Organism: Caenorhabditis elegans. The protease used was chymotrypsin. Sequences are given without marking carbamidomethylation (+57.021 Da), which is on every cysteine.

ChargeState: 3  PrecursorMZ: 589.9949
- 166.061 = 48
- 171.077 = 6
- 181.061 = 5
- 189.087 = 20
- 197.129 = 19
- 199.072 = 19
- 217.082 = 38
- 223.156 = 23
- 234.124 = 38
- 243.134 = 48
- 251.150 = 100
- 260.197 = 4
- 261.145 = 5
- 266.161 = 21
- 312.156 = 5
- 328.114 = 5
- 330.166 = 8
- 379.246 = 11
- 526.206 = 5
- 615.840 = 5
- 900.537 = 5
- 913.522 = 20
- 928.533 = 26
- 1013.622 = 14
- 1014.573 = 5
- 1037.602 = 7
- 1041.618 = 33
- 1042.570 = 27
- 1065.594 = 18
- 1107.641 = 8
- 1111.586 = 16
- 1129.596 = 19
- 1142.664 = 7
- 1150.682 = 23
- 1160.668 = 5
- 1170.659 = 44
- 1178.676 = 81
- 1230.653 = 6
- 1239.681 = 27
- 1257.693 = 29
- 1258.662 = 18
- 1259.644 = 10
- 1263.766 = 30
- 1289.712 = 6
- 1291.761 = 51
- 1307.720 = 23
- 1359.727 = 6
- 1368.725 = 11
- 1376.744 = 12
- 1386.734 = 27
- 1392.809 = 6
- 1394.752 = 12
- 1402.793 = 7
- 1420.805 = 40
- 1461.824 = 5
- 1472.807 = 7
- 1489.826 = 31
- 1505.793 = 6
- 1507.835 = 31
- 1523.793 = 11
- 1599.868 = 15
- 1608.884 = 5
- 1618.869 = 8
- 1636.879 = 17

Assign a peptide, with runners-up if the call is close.
#1 IHKGTGKRASAALESEL, 99%

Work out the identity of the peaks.
251.15 b2+, 1178.68 b12+, 1291.76 b13+, 243.13 y2-H2O+, 1420.81 b14+, 1507.84 b15+, 1489.83 b15-H2O+, 1263.77 a13+, 1150.68 a12+, 223.16 a2+, 1636.88 b16+, 379.25 b3+, 1618.87 b16-H2O+, 1107.64 b11+, 330.17 y3-H2O+, 1402.79 b14-H2O+, 1392.81 a14+, 1608.88 a16+, 1160.67 b12-H2O+, 261.15 y2+

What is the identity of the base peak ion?
Identity of m/z 251.150: b2+ - the first 2 residues (IH), charge 1+.

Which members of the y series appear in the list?
y2.

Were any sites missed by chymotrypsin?
1 left uncut: after L13.